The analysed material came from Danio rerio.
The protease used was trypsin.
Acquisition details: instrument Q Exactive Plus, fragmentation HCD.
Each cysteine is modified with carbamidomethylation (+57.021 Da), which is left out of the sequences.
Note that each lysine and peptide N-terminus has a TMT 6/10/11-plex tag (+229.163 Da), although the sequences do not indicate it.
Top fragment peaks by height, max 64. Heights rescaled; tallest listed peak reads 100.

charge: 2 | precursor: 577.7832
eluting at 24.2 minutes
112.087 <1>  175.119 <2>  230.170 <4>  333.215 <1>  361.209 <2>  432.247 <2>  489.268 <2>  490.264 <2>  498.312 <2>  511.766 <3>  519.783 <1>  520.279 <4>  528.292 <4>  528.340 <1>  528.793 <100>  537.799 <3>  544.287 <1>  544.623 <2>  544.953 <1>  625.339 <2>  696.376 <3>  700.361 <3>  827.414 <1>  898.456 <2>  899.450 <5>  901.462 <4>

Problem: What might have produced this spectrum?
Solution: MAGPNLS(+79.97)R
ID confidence: 0.99
Close rivals: none

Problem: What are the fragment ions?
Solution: {"y1 +R": 175.119, "b1 +M": 361.209, "b2 +A": 432.247, "b3 +G": 489.268, "b5 +PN": 700.361, "y6-H3PO4": 625.339, "y7-H3PO4": 696.376, "a1": 333.215, "prec-H3PO4++": 528.793, "imm(R-NH3)": 112.087, "whole tag": 230.170}

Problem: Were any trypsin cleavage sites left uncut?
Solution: Missed sites: 0.

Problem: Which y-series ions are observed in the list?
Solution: y1.

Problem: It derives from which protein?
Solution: Coxsackievirus and adenovirus receptor homolog (cxadr, Q90Y50), residues 347 to 354.